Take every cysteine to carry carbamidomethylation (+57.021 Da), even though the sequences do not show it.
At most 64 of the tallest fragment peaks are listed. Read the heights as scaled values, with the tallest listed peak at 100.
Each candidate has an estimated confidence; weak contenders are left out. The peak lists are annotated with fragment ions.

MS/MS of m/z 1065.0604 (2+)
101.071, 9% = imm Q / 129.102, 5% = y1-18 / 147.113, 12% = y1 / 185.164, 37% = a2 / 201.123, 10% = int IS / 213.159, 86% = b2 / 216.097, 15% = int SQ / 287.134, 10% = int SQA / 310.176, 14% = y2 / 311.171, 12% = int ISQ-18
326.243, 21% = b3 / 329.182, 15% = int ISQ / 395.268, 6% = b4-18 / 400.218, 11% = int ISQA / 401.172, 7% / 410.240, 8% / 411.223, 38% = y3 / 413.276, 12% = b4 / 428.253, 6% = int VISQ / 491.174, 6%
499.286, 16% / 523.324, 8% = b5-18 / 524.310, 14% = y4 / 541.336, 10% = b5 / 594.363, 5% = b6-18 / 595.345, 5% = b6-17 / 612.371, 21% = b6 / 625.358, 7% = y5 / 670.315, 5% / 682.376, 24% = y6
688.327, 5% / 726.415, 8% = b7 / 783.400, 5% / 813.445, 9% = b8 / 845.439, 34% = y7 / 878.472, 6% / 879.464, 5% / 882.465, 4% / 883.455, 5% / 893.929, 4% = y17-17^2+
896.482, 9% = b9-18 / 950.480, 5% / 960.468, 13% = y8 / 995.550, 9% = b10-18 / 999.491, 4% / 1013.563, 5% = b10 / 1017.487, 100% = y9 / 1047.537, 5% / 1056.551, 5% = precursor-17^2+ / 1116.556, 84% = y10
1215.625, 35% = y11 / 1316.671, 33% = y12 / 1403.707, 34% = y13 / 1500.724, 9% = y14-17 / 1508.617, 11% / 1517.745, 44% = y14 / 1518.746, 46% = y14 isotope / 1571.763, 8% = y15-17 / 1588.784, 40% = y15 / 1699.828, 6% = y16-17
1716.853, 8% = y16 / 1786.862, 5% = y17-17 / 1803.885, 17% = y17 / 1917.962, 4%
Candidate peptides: {"IVISQANSTVVGDYGTITYK": "99%"}
Precursor mass error: +0.5 ppm; Bond coverage: 18 of 19; Precursor neutral mass: 2128.106 Da; Order taken from the database: I1-V2

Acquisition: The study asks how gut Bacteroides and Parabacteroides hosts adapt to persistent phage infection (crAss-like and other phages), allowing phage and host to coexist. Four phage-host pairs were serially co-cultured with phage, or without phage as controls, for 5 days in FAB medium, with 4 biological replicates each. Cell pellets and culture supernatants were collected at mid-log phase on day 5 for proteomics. The proteins had been digested by trypsin. MS instrument: Orbitrap Exploris 480 | fragmentation: HCD.